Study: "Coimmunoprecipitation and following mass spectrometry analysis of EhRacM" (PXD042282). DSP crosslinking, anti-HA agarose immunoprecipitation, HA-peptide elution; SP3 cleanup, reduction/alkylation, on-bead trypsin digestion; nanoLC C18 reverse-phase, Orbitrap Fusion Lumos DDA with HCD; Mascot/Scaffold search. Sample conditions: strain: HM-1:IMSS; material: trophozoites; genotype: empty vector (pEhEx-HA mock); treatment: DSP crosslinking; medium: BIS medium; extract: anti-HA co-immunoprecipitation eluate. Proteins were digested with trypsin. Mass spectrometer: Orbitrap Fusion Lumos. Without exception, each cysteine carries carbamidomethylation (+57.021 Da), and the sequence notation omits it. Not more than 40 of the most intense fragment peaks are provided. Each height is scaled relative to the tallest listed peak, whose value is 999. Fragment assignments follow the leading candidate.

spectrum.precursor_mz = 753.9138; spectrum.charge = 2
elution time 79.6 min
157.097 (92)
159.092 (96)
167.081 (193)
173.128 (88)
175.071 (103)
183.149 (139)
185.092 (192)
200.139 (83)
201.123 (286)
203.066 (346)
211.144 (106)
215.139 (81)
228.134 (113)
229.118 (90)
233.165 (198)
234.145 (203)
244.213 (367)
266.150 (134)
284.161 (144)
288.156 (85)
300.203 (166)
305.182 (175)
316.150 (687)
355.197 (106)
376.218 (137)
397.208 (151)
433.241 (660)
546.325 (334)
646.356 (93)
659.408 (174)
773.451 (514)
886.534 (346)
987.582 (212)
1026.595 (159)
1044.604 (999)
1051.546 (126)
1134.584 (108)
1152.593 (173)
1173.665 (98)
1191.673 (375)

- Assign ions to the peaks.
  175.071: a2, 200.139: IN-CO internal, 201.123: DL-CO internal, 203.066: b2, 215.139: TI internal, 228.134: IN internal, 229.118: DL internal, 234.145: y2, 288.156: a3, 305.182: y3, 316.150: b3, 376.218: y4, 433.241: y5, 546.325: y6, 659.408: y7, 773.451: y8, 886.534: y9, 987.582: y10, 1026.595: y11-H2O, 1044.604: y11, 1173.665: y12-H2O, 1191.673: y12

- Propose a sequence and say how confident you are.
    SDLFGTINLIGAASK | 99%

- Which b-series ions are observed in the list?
  b2 and b3.

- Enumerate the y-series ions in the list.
  y2, y3, y4, y5, y6, y7, y8, y9, y10, y11 and y12.

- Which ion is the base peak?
  Ion y11 is the peak at m/z 1044.604: the last 11 residues (GTINLIGAASK), charge 1+.

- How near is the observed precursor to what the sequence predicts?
  The calculated value is m/z 753.9118, and the resulting error is +2.7 ppm.